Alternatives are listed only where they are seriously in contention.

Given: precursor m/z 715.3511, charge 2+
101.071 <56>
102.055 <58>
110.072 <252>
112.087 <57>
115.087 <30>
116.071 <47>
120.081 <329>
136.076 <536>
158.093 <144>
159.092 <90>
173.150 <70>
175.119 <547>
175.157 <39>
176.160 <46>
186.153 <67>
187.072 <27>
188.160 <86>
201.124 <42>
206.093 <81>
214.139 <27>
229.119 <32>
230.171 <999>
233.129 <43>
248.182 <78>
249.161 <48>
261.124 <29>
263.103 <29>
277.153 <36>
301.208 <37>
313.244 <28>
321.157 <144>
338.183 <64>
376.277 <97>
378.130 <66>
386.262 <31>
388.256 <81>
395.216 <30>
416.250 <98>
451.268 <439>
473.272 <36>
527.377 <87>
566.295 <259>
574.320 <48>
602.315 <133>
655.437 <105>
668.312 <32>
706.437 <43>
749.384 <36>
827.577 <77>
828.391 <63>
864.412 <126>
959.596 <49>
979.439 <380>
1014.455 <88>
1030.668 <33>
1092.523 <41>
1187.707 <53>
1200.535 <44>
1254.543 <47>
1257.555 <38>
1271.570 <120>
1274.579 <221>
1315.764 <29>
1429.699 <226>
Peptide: [TMT6plex]-WGEFDDLYR, probability 99%
Modifications: a TMT 6/10/11-plex tag on the N-terminus; Theoretical neutral mass: 1428.6877 Da; Precursor mass error: -0.0 ppm; Backbone bonds with an ion: 8 of 8; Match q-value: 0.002; Protein match: Ras association domain-containing protein 6 (RASSF6, Q6ZTQ3); Species: Homo sapiens; Order not fixed by the main ion series: none
Assignments: immonium E (102.055), immonium R-NH3 (112.087), immonium F (120.081), immonium Y (136.076), y1-NH3+ (158.093), immonium W (159.092), y1+ (175.119), int GE (187.072), int DL-CO (201.124), int DL (229.119), cleaved tag (230.171), int FD (263.103), y2-NH3+ (321.157), y2+ (338.183), int FDD (378.130), a1+ (388.256), b1+ (416.250), y3+ (451.268), b2+ (473.272), y4+ (566.295), a3+ (574.320), b3+ (602.315), b4+ (749.384), y6+ (828.391), b5+ (864.412), b6+ (979.439), y8+ (1014.455), b7+ (1092.523), parent+ (1429.699)

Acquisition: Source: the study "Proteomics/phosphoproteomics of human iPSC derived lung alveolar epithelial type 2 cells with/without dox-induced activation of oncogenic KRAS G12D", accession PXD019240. This sample is of Homo sapiens origin. Sample details: strain: iPSC line with NKX2-1 GFP and SFTPC tdTomato reporters; material: iPSC-derived alveolar epithelial type 2 cells; genotype: doxycycline-inducible KRAS G12D in AAVS1; extract: whole proteome; tmt mix: doxycycline vs vehicle. The proteins were cleaved with trypsin. Instrument: Q Exactive HF-X. Charge deconvolution was applied to those fragments whose charge was readable.